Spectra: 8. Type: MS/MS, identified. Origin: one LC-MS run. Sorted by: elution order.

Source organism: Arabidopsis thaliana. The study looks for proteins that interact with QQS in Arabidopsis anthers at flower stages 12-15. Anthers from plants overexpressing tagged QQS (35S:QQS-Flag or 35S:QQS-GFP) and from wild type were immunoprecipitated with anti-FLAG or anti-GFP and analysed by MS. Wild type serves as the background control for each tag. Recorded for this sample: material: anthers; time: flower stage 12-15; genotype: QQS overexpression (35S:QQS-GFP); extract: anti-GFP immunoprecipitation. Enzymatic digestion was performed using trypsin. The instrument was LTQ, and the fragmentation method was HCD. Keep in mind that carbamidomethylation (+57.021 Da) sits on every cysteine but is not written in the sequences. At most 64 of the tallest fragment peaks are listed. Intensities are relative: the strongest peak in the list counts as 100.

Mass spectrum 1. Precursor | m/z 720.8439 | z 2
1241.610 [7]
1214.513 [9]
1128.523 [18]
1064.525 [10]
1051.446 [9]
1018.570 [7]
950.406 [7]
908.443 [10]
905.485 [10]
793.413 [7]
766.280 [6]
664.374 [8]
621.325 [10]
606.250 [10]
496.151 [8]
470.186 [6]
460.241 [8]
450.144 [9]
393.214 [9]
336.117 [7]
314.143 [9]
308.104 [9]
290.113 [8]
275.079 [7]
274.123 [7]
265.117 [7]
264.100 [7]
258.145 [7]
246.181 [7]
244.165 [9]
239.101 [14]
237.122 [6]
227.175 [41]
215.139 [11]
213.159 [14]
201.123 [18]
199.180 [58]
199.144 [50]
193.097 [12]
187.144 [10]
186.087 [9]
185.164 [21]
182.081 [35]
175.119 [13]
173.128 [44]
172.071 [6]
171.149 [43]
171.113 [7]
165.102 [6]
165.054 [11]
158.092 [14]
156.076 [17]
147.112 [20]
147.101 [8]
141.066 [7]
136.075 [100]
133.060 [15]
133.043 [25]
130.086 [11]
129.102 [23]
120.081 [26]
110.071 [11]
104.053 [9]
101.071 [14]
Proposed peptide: ILYTALCHTDAY
Match probability: 0.85
Modified residues: only the fixed ones
Backbone bonds with an ion: 6 of 11
Fragment matches:
1241.610 [7] "n/a"
1214.513 [9] "y(10)"
1128.523 [18] "n/a"
1064.525 [10] "n/a"
1051.446 [9] "y(9)"
1018.570 [7] "n/a"
950.406 [7] "y(8)"
908.443 [10] "n/a"
905.485 [10] "n/a"
793.413 [7] "n/a"
766.280 [6] "y(6)"
664.374 [8] "n/a"
621.325 [10] "n/a"
606.250 [10] "y(5)"
496.151 [8] "n/a"
470.186 [6] "n/a"
460.241 [8] "n/a"
450.144 [9] "n/a"
393.214 [9] "n/a"
336.117 [7] "n/a"
314.143 [9] "n/a"
308.104 [9] "n/a"
290.113 [8] "n/a"
275.079 [7] "n/a"
274.123 [7] "n/a"
265.117 [7] "n/a"
264.100 [7] "n/a"
258.145 [7] "n/a"
246.181 [7] "n/a"
244.165 [9] "n/a"
239.101 [14] "n/a"
237.122 [6] "n/a"
227.175 [41] "b(2)"
215.139 [11] "n/a"
213.159 [14] "n/a"
201.123 [18] "n/a"
199.180 [58] "a(2)"
199.144 [50] "n/a"
193.097 [12] "n/a"
187.144 [10] "n/a"
186.087 [9] "n/a"
185.164 [21] "n/a"
182.081 [35] "y(1)"
175.119 [13] "n/a"
173.128 [44] "n/a"
172.071 [6] "n/a"
171.149 [43] "n/a"
171.113 [7] "n/a"
165.102 [6] "n/a"
165.054 [11] "n/a"
158.092 [14] "n/a"
156.076 [17] "n/a"
147.112 [20] "n/a"
147.101 [8] "n/a"
141.066 [7] "n/a"
136.075 [100] "Imm-Y"
133.060 [15] "n/a"
133.043 [25] "Imm-C(cam)"
130.086 [11] "n/a"
129.102 [23] "n/a"
120.081 [26] "n/a"
110.071 [11] "Imm-H"
104.053 [9] "n/a"
101.071 [14] "n/a"

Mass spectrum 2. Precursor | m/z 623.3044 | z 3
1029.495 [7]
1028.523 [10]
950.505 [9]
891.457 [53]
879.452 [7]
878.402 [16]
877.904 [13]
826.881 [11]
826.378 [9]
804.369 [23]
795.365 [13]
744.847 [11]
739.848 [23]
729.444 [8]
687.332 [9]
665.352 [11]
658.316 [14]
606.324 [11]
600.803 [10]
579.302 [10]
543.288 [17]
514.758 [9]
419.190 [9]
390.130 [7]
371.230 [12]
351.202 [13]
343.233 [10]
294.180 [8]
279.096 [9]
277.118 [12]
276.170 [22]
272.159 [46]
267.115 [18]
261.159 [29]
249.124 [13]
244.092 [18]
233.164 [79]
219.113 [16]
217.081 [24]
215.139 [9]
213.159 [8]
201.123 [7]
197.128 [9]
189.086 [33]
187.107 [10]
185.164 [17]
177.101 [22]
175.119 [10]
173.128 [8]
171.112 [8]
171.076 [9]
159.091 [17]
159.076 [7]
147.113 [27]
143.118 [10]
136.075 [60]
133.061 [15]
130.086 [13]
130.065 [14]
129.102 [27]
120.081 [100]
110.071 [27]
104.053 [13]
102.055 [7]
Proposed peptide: IFEYDATHPEGSGIGFK
Match probability: 0.90
Modified residues: none
Backbone bonds with an ion: 10 of 16
Fragment matches:
1029.495 [7] "n/a"
1028.523 [10] "y(10)"
950.505 [9] "n/a"
891.457 [53] "y(9)"
879.452 [7] "n/a"
878.402 [16] "y(16)^2 isotope"
877.904 [13] "y(16)^2"
826.881 [11] "n/a"
826.378 [9] "n/a"
804.369 [23] "y(15)^2"
795.365 [13] "y(15)-18^2"
744.847 [11] "n/a"
739.848 [23] "y(14)^2"
729.444 [8] "n/a"
687.332 [9] "n/a"
665.352 [11] "n/a"
658.316 [14] "y(13)^2"
606.324 [11] "n/a"
600.803 [10] "y(12)^2"
579.302 [10] "n/a"
543.288 [17] "n/a"
514.758 [9] "y(10)^2"
419.190 [9] "n/a"
390.130 [7] "n/a"
371.230 [12] "n/a"
351.202 [13] "y(3)"
343.233 [10] "n/a"
294.180 [8] "y(2)"
279.096 [9] "internal YD"
277.118 [12] "internal FE"
276.170 [22] "y(2)-18"
272.159 [46] "n/a"
267.115 [18] "n/a"
261.159 [29] "b(2)"
249.124 [13] "internal FE-28"
244.092 [18] "n/a"
233.164 [79] "a(2)"
219.113 [16] "n/a"
217.081 [24] "n/a"
215.139 [9] "n/a"
213.159 [8] "n/a"
201.123 [7] "n/a"
197.128 [9] "n/a"
189.086 [33] "n/a"
187.107 [10] "n/a"
185.164 [17] "n/a"
177.101 [22] "n/a"
175.119 [10] "n/a"
173.128 [8] "n/a"
171.112 [8] "internal GI"
171.076 [9] "n/a"
159.091 [17] "n/a"
159.076 [7] "n/a"
147.113 [27] "y(1)"
143.118 [10] "internal GI-28"
136.075 [60] "Imm-Y"
133.061 [15] "n/a"
130.086 [13] "y(1)-17"
130.065 [14] "n/a"
129.102 [27] "y(1)-18"
120.081 [100] "Imm-F"
110.071 [27] "Imm-H"
104.053 [13] "n/a"
102.055 [7] "Imm-E"

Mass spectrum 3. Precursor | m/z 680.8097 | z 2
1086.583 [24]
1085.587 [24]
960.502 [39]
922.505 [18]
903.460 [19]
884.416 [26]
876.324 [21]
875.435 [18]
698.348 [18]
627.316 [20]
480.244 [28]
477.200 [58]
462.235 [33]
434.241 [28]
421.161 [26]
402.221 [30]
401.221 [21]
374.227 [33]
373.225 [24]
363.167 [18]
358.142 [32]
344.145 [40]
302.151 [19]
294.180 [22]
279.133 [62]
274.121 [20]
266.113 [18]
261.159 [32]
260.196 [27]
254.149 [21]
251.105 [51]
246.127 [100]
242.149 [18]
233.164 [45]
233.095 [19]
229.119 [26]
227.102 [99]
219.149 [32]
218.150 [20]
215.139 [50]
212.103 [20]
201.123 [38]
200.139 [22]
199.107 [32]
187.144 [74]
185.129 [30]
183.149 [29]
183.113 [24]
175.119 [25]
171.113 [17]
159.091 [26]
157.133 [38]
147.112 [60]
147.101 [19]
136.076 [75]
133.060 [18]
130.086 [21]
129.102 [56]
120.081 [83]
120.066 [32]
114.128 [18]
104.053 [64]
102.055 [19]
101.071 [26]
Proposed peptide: EGPPVFEQPEMT
Match probability: 0.90
Modified residues: none
Backbone bonds with an ion: 5 of 11
Fragment matches:
1086.583 [24] "n/a"
1085.587 [24] "n/a"
960.502 [39] "n/a"
922.505 [18] "n/a"
903.460 [19] "n/a"
884.416 [26] "b(8)"
876.324 [21] "n/a"
875.435 [18] "n/a"
698.348 [18] "internal PPVFEQ"
627.316 [20] "b(6)"
480.244 [28] "b(5)"
477.200 [58] "y(4)"
462.235 [33] "b(5)-18"
434.241 [28] "n/a"
421.161 [26] "n/a"
402.221 [30] "n/a"
401.221 [21] "n/a"
374.227 [33] "n/a"
373.225 [24] "n/a"
363.167 [18] "b(4)-18"
358.142 [32] "internal PEM"
344.145 [40] "n/a"
302.151 [19] "n/a"
294.180 [22] "internal PPV"
279.133 [62] "n/a"
274.121 [20] "n/a"
266.113 [18] "b(3)-18"
261.159 [32] "n/a"
260.196 [27] "n/a"
254.149 [21] "n/a"
251.105 [51] "y(2)"
246.127 [100] "n/a"
242.149 [18] "n/a"
233.164 [45] "n/a"
233.095 [19] "y(2)-18"
229.119 [26] "n/a"
227.102 [99] "n/a"
219.149 [32] "n/a"
218.150 [20] "n/a"
215.139 [50] "n/a"
212.103 [20] "n/a"
201.123 [38] "n/a"
200.139 [22] "n/a"
199.107 [32] "n/a"
187.144 [74] "n/a"
185.129 [30] "n/a"
183.149 [29] "n/a"
183.113 [24] "n/a"
175.119 [25] "n/a"
171.113 [17] "n/a"
159.091 [26] "n/a"
157.133 [38] "n/a"
147.112 [60] "n/a"
147.101 [19] "n/a"
136.076 [75] "n/a"
133.060 [18] "n/a"
130.086 [21] "n/a"
129.102 [56] "n/a"
120.081 [83] "Imm-F"
120.066 [32] "y(1)"
114.128 [18] "n/a"
104.053 [64] "Imm-M"
102.055 [19] "a(1)"
101.071 [26] "Imm-Q"

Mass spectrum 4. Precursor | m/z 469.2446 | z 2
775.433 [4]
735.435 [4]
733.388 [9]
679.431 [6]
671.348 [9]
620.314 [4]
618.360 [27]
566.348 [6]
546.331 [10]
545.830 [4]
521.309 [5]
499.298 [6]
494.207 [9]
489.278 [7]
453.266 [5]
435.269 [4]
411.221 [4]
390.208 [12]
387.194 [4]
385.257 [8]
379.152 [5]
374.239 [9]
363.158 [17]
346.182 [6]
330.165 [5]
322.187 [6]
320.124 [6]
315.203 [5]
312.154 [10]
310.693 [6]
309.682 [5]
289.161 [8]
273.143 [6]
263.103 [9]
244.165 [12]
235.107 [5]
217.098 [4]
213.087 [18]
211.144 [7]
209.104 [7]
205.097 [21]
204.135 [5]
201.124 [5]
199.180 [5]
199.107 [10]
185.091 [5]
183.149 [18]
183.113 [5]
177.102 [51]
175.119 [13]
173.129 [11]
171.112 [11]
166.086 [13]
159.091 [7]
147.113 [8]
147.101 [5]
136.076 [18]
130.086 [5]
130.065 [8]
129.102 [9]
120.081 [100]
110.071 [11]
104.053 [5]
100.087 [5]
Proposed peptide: GFDPFGLGK
Match probability: 0.99
Modified residues: none
Backbone bonds with an ion: 6 of 8
Fragment matches:
775.433 [4] "n/a"
735.435 [4] "n/a"
733.388 [9] "y(7)"
679.431 [6] "n/a"
671.348 [9] "n/a"
620.314 [4] "n/a"
618.360 [27] "y(6)"
566.348 [6] "n/a"
546.331 [10] "n/a"
545.830 [4] "n/a"
521.309 [5] "y(5)"
499.298 [6] "n/a"
494.207 [9] "n/a"
489.278 [7] "n/a"
453.266 [5] "n/a"
435.269 [4] "n/a"
411.221 [4] "n/a"
390.208 [12] "n/a"
387.194 [4] "n/a"
385.257 [8] "n/a"
379.152 [5] "n/a"
374.239 [9] "y(4)"
363.158 [17] "n/a"
346.182 [6] "n/a"
330.165 [5] "n/a"
322.187 [6] "n/a"
320.124 [6] "b(3)"
315.203 [5] "n/a"
312.154 [10] "n/a"
310.693 [6] "n/a"
309.682 [5] "y(6)^2"
289.161 [8] "n/a"
273.143 [6] "n/a"
263.103 [9] "n/a"
244.165 [12] "n/a"
235.107 [5] "n/a"
217.098 [4] "n/a"
213.087 [18] "n/a"
211.144 [7] "n/a"
209.104 [7] "n/a"
205.097 [21] "b(2)"
204.135 [5] "y(2)"
201.124 [5] "n/a"
199.180 [5] "n/a"
199.107 [10] "n/a"
185.091 [5] "n/a"
183.149 [18] "n/a"
183.113 [5] "n/a"
177.102 [51] "a(2)"
175.119 [13] "n/a"
173.129 [11] "n/a"
171.112 [11] "n/a"
166.086 [13] "n/a"
159.091 [7] "n/a"
147.113 [8] "y(1)"
147.101 [5] "n/a"
136.076 [18] "n/a"
130.086 [5] "y(1)-17"
130.065 [8] "n/a"
129.102 [9] "y(1)-18"
120.081 [100] "Imm-F"
110.071 [11] "n/a"
104.053 [5] "n/a"
100.087 [5] "n/a"

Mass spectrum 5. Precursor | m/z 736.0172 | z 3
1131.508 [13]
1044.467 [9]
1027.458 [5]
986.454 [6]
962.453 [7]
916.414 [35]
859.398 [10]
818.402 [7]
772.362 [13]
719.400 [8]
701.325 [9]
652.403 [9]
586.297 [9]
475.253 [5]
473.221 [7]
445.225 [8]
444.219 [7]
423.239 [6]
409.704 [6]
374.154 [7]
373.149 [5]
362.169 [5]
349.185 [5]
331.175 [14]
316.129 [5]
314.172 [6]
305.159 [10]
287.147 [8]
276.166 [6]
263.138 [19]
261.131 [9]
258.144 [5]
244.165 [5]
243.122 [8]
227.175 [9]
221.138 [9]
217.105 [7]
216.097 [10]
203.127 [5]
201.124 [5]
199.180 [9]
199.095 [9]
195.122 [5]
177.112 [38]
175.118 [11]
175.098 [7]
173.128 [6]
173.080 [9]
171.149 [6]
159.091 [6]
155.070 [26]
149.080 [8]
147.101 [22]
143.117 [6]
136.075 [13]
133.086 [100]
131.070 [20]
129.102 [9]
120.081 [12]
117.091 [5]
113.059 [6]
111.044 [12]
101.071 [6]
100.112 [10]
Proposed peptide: PGGFSSSVVSGLSQGSGEYFTR
Match probability: 0.99
Modified residues: none
Backbone bonds with an ion: 11 of 21
Fragment matches:
1131.508 [13] "y(10)"
1044.467 [9] "y(9)"
1027.458 [5] "y(9)-17"
986.454 [6] "n/a"
962.453 [7] "b(11)"
916.414 [35] "y(8)"
859.398 [10] "y(7)"
818.402 [7] "b(9)"
772.362 [13] "y(6)"
719.400 [8] "n/a"
701.325 [9] "b(8)-18"
652.403 [9] "n/a"
586.297 [9] "y(4)"
475.253 [5] "n/a"
473.221 [7] "n/a"
445.225 [8] "n/a"
444.219 [7] "n/a"
423.239 [6] "y(3)"
409.704 [6] "n/a"
374.154 [7] "n/a"
373.149 [5] "n/a"
362.169 [5] "n/a"
349.185 [5] "n/a"
331.175 [14] "n/a"
316.129 [5] "n/a"
314.172 [6] "n/a"
305.159 [10] "n/a"
287.147 [8] "n/a"
276.166 [6] "y(2)"
263.138 [19] "n/a"
261.131 [9] "n/a"
258.144 [5] "internal SGL"
244.165 [5] "n/a"
243.122 [8] "n/a"
227.175 [9] "n/a"
221.138 [9] "n/a"
217.105 [7] "n/a"
216.097 [10] "n/a"
203.127 [5] "n/a"
201.124 [5] "n/a"
199.180 [9] "n/a"
199.095 [9] "n/a"
195.122 [5] "n/a"
177.112 [38] "n/a"
175.118 [11] "y(1)"
175.098 [7] "n/a"
173.128 [6] "n/a"
173.080 [9] "n/a"
171.149 [6] "n/a"
159.091 [6] "n/a"
155.070 [26] "n/a"
149.080 [8] "n/a"
147.101 [22] "n/a"
143.117 [6] "n/a"
136.075 [13] "Imm-Y"
133.086 [100] "n/a"
131.070 [20] "n/a"
129.102 [9] "n/a"
120.081 [12] "Imm-F"
117.091 [5] "n/a"
113.059 [6] "n/a"
111.044 [12] "n/a"
101.071 [6] "Imm-Q"
100.112 [10] "n/a"

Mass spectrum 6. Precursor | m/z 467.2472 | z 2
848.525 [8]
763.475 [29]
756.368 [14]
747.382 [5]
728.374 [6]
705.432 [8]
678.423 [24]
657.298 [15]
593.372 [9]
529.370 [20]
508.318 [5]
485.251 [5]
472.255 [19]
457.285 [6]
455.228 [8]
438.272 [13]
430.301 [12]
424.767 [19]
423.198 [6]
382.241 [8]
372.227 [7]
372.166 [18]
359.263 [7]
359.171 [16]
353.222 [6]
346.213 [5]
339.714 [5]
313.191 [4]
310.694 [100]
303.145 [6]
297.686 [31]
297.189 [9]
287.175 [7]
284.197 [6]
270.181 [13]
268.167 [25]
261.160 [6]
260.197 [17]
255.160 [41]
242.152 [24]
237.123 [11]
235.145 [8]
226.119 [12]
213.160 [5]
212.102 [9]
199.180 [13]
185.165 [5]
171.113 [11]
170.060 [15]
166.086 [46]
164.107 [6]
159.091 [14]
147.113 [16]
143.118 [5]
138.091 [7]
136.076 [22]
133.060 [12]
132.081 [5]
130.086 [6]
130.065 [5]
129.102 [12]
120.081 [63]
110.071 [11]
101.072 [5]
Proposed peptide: NPFLPQAF
Match probability: 0.85
Modified residues: none
Backbone bonds with an ion: 5 of 7
Fragment matches:
848.525 [8] "n/a"
763.475 [29] "n/a"
756.368 [14] "n/a"
747.382 [5] "n/a"
728.374 [6] "n/a"
705.432 [8] "n/a"
678.423 [24] "n/a"
657.298 [15] "n/a"
593.372 [9] "n/a"
529.370 [20] "n/a"
508.318 [5] "n/a"
485.251 [5] "n/a"
472.255 [19] "b(4)"
457.285 [6] "n/a"
455.228 [8] "b(4)-17"
438.272 [13] "n/a"
430.301 [12] "n/a"
424.767 [19] "n/a"
423.198 [6] "n/a"
382.241 [8] "n/a"
372.227 [7] "n/a"
372.166 [18] "n/a"
359.263 [7] "n/a"
359.171 [16] "b(3)"
353.222 [6] "n/a"
346.213 [5] "n/a"
339.714 [5] "n/a"
313.191 [4] "n/a"
310.694 [100] "n/a"
303.145 [6] "n/a"
297.686 [31] "n/a"
297.189 [9] "n/a"
287.175 [7] "n/a"
284.197 [6] "n/a"
270.181 [13] "n/a"
268.167 [25] "n/a"
261.160 [6] "n/a"
260.197 [17] "n/a"
255.160 [41] "n/a"
242.152 [24] "n/a"
237.123 [11] "y(2)"
235.145 [8] "n/a"
226.119 [12] "n/a"
213.160 [5] "n/a"
212.102 [9] "b(2)"
199.180 [13] "n/a"
185.165 [5] "n/a"
171.113 [11] "n/a"
170.060 [15] "n/a"
166.086 [46] "y(1)"
164.107 [6] "n/a"
159.091 [14] "n/a"
147.113 [16] "n/a"
143.118 [5] "n/a"
138.091 [7] "n/a"
136.076 [22] "n/a"
133.060 [12] "n/a"
132.081 [5] "n/a"
130.086 [6] "n/a"
130.065 [5] "n/a"
129.102 [12] "n/a"
120.081 [63] "Imm-F"
110.071 [11] "n/a"
101.072 [5] "Imm-Q"

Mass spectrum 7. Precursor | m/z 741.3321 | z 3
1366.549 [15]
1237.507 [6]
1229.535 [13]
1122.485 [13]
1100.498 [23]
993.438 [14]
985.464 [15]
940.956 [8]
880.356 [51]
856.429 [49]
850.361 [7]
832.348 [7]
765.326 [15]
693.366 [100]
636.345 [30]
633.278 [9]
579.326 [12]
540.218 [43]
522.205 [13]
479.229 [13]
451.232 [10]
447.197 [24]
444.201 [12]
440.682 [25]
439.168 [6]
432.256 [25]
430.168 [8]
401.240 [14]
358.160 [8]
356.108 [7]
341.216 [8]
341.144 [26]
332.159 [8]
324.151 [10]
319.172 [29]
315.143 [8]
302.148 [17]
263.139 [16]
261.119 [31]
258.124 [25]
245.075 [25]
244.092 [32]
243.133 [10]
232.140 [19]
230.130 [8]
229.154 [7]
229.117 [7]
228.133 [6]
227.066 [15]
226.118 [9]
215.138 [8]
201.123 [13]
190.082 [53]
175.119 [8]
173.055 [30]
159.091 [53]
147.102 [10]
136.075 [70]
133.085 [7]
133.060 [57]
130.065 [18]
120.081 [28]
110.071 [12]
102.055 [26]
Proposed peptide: HWDTPQDLEDEYGGFLSGR
Match probability: 0.99
Modified residues: none
Backbone bonds with an ion: 15 of 18
Fragment matches:
1366.549 [15] "b(11)"
1237.507 [6] "b(10)"
1229.535 [13] "y(11)"
1122.485 [13] "b(9)"
1100.498 [23] "y(10)"
993.438 [14] "b(8)"
985.464 [15] "y(9)"
940.956 [8] "n/a"
880.356 [51] "b(7)"
856.429 [49] "y(8)"
850.361 [7] "n/a"
832.348 [7] "n/a"
765.326 [15] "b(6)"
693.366 [100] "y(7)"
636.345 [30] "y(6)"
633.278 [9] "n/a"
579.326 [12] "y(5)"
540.218 [43] "b(4)"
522.205 [13] "b(4)-18"
479.229 [13] "n/a"
451.232 [10] "n/a"
447.197 [24] "n/a"
444.201 [12] "n/a"
440.682 [25] "b(7)^2"
439.168 [6] "b(3)"
432.256 [25] "y(4)"
430.168 [8] "n/a"
401.240 [14] "n/a"
358.160 [8] "internal DLE"
356.108 [7] "n/a"
341.216 [8] "n/a"
341.144 [26] "internal PQD"
332.159 [8] "n/a"
324.151 [10] "n/a"
319.172 [29] "y(3)"
315.143 [8] "n/a"
302.148 [17] "y(3)-17"
263.139 [16] "n/a"
261.119 [31] "n/a"
258.124 [25] "n/a"
245.075 [25] "internal ED"
244.092 [32] "internal QD"
243.133 [10] "internal LE"
232.140 [19] "y(2)"
230.130 [8] "n/a"
229.154 [7] "n/a"
229.117 [7] "internal DL"
228.133 [6] "n/a"
227.066 [15] "internal ED-18"
226.118 [9] "internal PQ"
215.138 [8] "internal LE-28"
201.123 [13] "internal LS"
190.082 [53] "n/a"
175.119 [8] "y(1)"
173.055 [30] "n/a"
159.091 [53] "Imm-W"
147.102 [10] "n/a"
136.075 [70] "Imm-Y"
133.085 [7] "n/a"
133.060 [57] "n/a"
130.065 [18] "n/a"
120.081 [28] "Imm-F"
110.071 [12] "Imm-H"
102.055 [26] "Imm-E"

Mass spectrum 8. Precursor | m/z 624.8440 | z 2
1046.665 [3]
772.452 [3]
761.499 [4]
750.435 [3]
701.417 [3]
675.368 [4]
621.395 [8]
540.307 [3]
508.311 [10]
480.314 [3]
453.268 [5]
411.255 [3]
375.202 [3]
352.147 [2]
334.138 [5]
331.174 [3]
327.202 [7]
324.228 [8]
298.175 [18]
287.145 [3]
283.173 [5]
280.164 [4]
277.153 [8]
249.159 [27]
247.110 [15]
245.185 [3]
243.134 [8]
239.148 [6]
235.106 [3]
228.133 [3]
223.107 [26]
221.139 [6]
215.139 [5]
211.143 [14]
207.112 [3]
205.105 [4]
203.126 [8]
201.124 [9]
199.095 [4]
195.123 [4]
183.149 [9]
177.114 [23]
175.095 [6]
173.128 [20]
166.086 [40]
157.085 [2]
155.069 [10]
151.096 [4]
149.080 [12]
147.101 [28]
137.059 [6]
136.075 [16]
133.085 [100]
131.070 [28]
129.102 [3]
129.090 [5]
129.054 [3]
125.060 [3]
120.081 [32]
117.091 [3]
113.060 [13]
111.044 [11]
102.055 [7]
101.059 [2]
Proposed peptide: YIPLSPILEGF
Match probability: 0.90
Modified residues: none
Backbone bonds with an ion: 5 of 10
Fragment matches:
1046.665 [3] "n/a"
772.452 [3] "n/a"
761.499 [4] "n/a"
750.435 [3] "n/a"
701.417 [3] "n/a"
675.368 [4] "y(6)"
621.395 [8] "internal PLSPIL"
540.307 [3] "n/a"
508.311 [10] "internal PLSPI"
480.314 [3] "n/a"
453.268 [5] "internal PILE"
411.255 [3] "internal IPLS"
375.202 [3] "n/a"
352.147 [2] "y(3)"
334.138 [5] "y(3)-18"
331.174 [3] "n/a"
327.202 [7] "n/a"
324.228 [8] "internal IPL"
298.175 [18] "internal PLS"
287.145 [3] "n/a"
283.173 [5] "n/a"
280.164 [4] "internal PLS-18"
277.153 [8] "b(2)"
249.159 [27] "a(2)"
247.110 [15] "n/a"
245.185 [3] "n/a"
243.134 [8] "n/a"
239.148 [6] "n/a"
235.106 [3] "n/a"
228.133 [3] "n/a"
223.107 [26] "y(2)"
221.139 [6] "n/a"
215.139 [5] "n/a"
211.143 [14] "n/a"
207.112 [3] "n/a"
205.105 [4] "n/a"
203.126 [8] "n/a"
201.124 [9] "n/a"
199.095 [4] "n/a"
195.123 [4] "n/a"
183.149 [9] "n/a"
177.114 [23] "n/a"
175.095 [6] "n/a"
173.128 [20] "n/a"
166.086 [40] "y(1)"
157.085 [2] "n/a"
155.069 [10] "n/a"
151.096 [4] "n/a"
149.080 [12] "n/a"
147.101 [28] "n/a"
137.059 [6] "n/a"
136.075 [16] "Imm-Y"
133.085 [100] "n/a"
131.070 [28] "n/a"
129.102 [3] "n/a"
129.090 [5] "n/a"
129.054 [3] "n/a"
125.060 [3] "n/a"
120.081 [32] "Imm-F"
117.091 [3] "n/a"
113.060 [13] "n/a"
111.044 [11] "n/a"
102.055 [7] "Imm-E"
101.059 [2] "n/a"